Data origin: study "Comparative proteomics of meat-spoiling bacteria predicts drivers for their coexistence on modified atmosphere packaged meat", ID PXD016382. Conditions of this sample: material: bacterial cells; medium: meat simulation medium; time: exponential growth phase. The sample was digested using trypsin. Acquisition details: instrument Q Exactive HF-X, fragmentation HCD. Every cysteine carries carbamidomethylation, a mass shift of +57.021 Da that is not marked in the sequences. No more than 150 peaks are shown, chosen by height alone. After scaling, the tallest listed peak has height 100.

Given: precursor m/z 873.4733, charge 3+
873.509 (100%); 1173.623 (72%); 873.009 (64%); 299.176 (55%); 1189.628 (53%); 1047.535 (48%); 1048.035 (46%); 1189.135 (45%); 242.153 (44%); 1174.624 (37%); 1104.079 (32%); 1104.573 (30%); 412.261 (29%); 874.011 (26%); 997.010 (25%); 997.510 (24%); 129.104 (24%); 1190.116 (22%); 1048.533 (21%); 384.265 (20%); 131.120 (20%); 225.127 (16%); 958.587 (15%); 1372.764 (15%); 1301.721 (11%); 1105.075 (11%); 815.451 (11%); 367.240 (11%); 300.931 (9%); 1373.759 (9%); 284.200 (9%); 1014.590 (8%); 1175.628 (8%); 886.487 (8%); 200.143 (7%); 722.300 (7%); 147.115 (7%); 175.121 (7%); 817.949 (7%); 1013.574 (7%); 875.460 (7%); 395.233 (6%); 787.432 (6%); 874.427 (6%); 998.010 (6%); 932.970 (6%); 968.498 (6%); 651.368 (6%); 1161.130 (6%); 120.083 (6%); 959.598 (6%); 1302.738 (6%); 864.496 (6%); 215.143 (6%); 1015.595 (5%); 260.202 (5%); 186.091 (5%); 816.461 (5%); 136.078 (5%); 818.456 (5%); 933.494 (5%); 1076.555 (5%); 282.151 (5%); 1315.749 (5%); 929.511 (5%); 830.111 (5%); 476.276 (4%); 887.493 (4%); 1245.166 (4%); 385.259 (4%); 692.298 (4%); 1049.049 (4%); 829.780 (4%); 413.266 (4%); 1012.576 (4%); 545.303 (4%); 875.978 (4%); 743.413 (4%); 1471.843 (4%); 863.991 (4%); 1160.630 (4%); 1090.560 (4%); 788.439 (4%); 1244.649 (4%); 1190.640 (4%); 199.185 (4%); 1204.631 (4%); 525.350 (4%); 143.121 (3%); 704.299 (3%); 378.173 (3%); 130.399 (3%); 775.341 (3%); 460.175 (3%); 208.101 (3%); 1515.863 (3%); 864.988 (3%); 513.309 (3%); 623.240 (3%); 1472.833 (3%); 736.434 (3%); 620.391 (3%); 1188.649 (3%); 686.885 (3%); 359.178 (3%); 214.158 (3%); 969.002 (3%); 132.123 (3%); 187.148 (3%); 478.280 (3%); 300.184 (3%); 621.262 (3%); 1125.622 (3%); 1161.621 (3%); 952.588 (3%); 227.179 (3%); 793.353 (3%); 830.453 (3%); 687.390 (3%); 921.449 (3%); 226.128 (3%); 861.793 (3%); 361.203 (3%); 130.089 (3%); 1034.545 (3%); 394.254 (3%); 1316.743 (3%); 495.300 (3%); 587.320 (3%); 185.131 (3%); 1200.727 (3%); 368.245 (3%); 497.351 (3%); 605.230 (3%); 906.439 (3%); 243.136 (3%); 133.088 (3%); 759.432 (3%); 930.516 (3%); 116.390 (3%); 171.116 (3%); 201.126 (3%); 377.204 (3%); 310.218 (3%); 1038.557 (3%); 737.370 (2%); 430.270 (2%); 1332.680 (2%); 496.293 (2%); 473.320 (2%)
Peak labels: 175.121 y1, 377.204 y3, 476.276 y4, 815.451 y7, 929.511 y8, 1173.623 y10, 587.320 y10++, 1301.721 y11, 651.368 y11++, 1372.764 y12, 686.885 y12++, 1471.843 y13, 817.949 y14++, 875.460 y15++, 932.970 y16++, 968.498 y17++, 997.010 y18++, 1047.535 y19++, 1104.079 y20++, 1160.630 y21++, 1189.135 y22++, 242.153 b2, 299.176 b3, 412.261 b4, 525.350 b5, 1244.649 y23-NH3++, 225.127 b2-NH3, 282.151 b3-NH3, 394.254 b4-H2O, 395.233 b4-NH3, 214.158 a2, 384.265 a4, 497.351 a5, 143.121 GL-CO internal, 171.116 GL internal, 186.091 QG internal, 187.148 IT-CO internal, 199.185 LI-CO internal, 200.143 AK internal, 215.143 IT internal, 227.179 LI internal, 243.136 LE internal, 284.200 GLI internal, 359.178 PFN internal, 378.173 DYV internal, 120.083 imm. F, 136.078 imm. Y, 226.128 b2-NH3 iso1, 413.266 b4 iso1, 687.390 y12++ iso1, 816.461 y7 iso1, 818.456 y14++ iso1, 930.516 y8 iso1, 969.002 y17++ iso1, 997.510 y18++ iso1, 998.010 y18++ iso2, 1048.035 y19++ iso1, 1048.533 y19++ iso2, 1104.573 y20++ iso1, 1105.075 y20++ iso2, 1161.130 y21++ iso1, 1174.624 y10 iso1, 1175.628 y10 iso2, 1189.628 y22++ iso1, 1373.759 y12 iso1
Best candidate: IQGLITGADDYVAKPFNPLEVMAR
Probability correct: 99%
Other contenders: none
Monoisotopic mass: 2617.3574 Da
Error: +15.5 ppm
Backbone bonds with an ion: 18 of 23
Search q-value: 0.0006
Residues the ladder does not order: I1-Q2, P15-F16, P18-E20, M22-A23
Another precursor seems to contribute: KTSIDELPQIFNVLK/2 at m/z 873.01, with 147.115 y1, 260.202 y2, 430.270 b4, 545.303 b5, 787.432 b7, 958.587 y8, 1315.749 y11, 1515.863 y13